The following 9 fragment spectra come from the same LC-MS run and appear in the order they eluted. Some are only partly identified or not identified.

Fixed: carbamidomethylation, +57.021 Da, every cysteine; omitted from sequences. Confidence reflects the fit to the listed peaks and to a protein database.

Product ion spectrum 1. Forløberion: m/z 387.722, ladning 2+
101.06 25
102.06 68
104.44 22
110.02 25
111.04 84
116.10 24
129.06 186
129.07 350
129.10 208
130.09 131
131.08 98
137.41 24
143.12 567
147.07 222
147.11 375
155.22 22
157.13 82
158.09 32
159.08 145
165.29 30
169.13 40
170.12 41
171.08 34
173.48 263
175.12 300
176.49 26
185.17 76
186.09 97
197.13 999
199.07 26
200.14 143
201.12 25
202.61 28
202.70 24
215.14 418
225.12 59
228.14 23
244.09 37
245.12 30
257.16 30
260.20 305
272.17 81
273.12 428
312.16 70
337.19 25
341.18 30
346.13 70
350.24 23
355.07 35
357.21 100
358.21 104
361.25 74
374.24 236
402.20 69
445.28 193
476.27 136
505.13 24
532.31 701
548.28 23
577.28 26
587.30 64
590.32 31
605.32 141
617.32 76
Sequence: EISANIK
Estimated confidence: very likely, 90%
Matched intensity: 39% | Source protein: Small ribosomal subunit protein uS13 (rpsM, Q72CF7) | Species: Nitratidesulfovibrio vulgaris
Annotated peaks: 147.11 [y1], 260.20 [y2], 374.24 [y3], 445.28 [y4], 532.31 [y5], 129.10 [y1-H2O], 130.09 [y1-NH3], 357.21 [y3-NH3], 225.12 [b2-H2O], 312.16 [b3-H2O], 102.06 [a1], 215.14 [a2], 273.12 [int. SAN]

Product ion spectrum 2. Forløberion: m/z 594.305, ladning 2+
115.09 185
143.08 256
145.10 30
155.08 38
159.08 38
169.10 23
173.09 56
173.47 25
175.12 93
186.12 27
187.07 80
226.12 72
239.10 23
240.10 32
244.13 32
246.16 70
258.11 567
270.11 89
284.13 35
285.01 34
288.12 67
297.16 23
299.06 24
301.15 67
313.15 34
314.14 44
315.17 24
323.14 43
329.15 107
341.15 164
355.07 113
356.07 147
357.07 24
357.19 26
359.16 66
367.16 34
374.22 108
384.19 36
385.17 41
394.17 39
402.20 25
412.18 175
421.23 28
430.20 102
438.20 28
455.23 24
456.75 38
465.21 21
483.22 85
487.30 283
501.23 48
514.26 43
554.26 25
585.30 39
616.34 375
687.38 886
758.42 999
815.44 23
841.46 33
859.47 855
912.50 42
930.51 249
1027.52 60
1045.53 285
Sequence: no confident match

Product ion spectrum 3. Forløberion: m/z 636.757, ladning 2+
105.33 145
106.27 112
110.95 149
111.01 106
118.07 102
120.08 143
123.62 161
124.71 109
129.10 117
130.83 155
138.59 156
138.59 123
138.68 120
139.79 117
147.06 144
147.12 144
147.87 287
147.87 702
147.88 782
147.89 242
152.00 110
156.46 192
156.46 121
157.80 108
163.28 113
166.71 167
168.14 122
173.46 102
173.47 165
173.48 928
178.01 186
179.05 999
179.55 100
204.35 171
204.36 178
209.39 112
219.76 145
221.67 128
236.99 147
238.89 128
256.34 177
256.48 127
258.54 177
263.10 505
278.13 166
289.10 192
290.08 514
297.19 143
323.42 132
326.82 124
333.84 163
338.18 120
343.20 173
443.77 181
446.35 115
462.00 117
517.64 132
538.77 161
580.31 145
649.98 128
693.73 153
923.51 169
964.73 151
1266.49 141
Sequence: unidentified

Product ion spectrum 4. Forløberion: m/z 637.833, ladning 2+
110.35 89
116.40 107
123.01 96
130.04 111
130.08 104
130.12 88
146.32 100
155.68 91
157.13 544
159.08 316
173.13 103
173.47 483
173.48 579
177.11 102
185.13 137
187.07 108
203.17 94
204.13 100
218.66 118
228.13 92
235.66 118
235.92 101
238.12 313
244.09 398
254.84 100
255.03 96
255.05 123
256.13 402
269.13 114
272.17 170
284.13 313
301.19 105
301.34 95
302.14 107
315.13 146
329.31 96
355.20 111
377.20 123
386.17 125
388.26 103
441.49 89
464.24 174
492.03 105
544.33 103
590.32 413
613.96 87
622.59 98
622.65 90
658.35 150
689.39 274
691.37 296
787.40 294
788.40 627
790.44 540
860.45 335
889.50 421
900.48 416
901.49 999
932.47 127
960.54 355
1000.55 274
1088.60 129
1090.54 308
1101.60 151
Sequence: no peptide assigned

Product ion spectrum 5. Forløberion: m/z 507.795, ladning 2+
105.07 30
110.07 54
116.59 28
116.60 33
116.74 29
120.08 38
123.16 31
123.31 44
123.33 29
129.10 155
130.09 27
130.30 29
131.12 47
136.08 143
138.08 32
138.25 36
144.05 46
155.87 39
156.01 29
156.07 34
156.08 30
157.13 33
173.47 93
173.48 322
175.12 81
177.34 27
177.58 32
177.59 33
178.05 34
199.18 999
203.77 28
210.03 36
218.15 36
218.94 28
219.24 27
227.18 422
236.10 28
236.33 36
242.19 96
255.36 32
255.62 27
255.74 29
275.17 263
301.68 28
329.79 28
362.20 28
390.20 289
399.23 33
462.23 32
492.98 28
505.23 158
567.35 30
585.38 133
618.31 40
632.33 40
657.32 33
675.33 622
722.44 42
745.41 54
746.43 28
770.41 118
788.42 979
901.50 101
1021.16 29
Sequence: LIEVEGVGAK
Estimated confidence: toss-up, 55%
Annotated peaks: 218.15 [y2], 275.17 [y3], 788.42 [y8], 901.50 [y9], 227.18 [b2], 129.10 [y1-H2O], 130.09 [y1-NH3], 770.41 [y8-H2O], 199.18 [a2]

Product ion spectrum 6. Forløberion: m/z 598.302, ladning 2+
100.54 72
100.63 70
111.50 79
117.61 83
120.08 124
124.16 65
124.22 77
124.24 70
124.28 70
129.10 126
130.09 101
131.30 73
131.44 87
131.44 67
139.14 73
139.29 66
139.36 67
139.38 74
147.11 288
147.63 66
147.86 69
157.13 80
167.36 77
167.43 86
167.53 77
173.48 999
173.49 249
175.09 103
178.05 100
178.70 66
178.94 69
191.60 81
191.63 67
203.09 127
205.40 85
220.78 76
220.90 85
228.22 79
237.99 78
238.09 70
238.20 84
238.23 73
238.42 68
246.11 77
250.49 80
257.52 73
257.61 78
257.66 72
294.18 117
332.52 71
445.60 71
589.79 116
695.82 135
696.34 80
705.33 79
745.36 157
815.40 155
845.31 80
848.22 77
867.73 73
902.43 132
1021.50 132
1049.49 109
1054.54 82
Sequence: RLEGETESFK
Estimated confidence: toss-up, 60%
Annotated peaks: 147.11 [y1], 294.18 [y2], 815.40 [b7], 902.43 [b8], 1049.49 [b9], 129.10 [y1-H2O], 130.09 [y1-NH3], 1021.50 [y9-H2O], 589.79 [precursor-NH3^2], 120.08 [immonium F]

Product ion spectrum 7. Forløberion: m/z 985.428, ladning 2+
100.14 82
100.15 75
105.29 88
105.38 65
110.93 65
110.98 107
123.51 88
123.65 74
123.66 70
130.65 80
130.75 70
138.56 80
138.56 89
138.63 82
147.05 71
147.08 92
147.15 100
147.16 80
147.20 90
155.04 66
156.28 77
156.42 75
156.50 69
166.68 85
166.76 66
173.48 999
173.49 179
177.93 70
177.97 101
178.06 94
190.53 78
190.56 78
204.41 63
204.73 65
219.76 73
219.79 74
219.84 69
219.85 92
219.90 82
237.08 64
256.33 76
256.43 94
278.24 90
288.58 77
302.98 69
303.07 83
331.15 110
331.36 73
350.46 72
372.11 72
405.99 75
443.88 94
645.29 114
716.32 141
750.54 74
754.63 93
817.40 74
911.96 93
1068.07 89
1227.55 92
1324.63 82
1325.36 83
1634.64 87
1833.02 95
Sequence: [Acetyl]-TQEPNMPEDAVAPEEDR
Estimated confidence: toss-up, 60%
Annotated peaks: 645.29 [y5], 716.32 [y6], 1227.55 [y11]

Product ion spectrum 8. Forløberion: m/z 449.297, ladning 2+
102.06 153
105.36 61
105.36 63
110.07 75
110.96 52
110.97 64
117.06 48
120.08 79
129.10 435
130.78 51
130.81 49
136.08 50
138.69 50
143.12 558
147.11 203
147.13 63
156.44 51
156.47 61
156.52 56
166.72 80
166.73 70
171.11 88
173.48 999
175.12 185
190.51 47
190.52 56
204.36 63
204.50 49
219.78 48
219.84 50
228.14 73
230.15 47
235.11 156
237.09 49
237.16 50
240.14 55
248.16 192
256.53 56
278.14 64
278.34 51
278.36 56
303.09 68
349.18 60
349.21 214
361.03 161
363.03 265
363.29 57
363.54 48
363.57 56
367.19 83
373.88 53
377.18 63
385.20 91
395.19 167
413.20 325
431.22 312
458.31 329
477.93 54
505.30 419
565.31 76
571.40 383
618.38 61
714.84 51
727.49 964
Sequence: AVGVLGLIR
Estimated confidence: likely, 75%
Annotated peaks: 175.12 [y1], 458.31 [y4], 571.40 [y5], 727.49 [y7], 171.11 [b2], 228.14 [b3], 143.12 [a2]

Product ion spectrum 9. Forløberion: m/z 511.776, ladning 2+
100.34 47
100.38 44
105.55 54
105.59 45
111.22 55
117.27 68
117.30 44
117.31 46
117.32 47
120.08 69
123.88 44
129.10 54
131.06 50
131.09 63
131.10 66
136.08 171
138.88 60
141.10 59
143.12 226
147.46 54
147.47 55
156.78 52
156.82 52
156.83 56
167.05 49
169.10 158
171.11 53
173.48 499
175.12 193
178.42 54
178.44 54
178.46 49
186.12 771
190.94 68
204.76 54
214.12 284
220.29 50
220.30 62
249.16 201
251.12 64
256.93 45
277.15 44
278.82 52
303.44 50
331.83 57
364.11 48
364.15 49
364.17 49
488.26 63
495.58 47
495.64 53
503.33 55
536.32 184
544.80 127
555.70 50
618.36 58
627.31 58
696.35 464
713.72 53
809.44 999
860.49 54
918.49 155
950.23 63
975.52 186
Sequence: NVLCTLFR
Estimated confidence: likely, 75%
Annotated peaks: 175.12 [y1], 536.32 [y4], 696.35 [y5], 809.44 [y6], 214.12 [b2], 186.12 [a2], 120.08 [immonium F]
Further peaks fit a co-eluting peptide: GIIYIDEIDKISR, 3+, precursor 512.29. Ions: 171.11 [b2], 503.33 [y4], 618.36 [y5], 860.49 [y7], 975.52 [y8]

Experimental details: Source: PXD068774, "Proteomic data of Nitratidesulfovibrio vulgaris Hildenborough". The sample derives from Nitratidesulfovibrio vulgaris str. Hildenborough. The enzyme used for digestion was trypsin. Fragmentation by HCD; spectra measured on Orbitrap Fusion.